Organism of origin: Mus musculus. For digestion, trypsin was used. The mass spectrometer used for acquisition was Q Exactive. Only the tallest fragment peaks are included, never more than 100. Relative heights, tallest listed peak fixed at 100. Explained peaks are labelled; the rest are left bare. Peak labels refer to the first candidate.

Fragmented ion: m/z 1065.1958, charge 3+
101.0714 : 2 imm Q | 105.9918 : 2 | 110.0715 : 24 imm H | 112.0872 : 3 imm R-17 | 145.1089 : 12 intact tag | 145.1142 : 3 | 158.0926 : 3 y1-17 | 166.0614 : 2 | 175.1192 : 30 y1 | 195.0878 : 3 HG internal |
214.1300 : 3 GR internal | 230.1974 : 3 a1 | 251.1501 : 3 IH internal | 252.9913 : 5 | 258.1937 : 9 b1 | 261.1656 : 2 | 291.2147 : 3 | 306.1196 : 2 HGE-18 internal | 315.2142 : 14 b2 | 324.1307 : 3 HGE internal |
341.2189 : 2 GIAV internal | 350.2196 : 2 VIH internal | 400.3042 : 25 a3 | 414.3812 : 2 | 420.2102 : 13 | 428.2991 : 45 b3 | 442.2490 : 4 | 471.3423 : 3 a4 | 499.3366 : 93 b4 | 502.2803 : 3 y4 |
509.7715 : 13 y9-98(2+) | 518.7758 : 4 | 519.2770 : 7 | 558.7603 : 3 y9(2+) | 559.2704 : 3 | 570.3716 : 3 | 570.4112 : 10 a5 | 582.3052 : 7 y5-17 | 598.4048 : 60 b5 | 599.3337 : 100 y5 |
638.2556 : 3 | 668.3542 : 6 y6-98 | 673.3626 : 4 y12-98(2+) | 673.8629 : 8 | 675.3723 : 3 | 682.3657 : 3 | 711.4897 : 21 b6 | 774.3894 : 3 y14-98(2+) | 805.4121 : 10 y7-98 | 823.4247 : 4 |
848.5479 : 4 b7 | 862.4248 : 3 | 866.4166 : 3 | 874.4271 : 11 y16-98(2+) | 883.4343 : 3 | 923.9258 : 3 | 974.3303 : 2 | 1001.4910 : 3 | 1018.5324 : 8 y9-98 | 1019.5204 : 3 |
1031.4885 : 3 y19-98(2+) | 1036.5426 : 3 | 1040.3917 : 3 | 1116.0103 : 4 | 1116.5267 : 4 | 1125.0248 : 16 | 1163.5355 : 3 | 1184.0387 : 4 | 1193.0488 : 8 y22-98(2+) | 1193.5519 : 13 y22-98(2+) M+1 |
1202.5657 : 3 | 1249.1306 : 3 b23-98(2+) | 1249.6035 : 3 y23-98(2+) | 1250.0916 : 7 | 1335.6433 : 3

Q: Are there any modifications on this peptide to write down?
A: Yes. Present: an iTRAQ 4-plex tag on the N-terminus and phosphorylation on S23.

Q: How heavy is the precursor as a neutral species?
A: 3192.566 Da, obtained as 3 × (m/z − 1.00728).

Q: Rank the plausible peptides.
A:
#1 (+144.10)-LGIAVIHGEAQDAESDLVDGRHS(+79.97)PPMVR | fairly confident, 95%
#2 (+144.10)-LGIAVIHGEAQDAES(+79.97)DLVDGRHSPPMVR | doubtful, 5%
The site of the modification is ambiguous.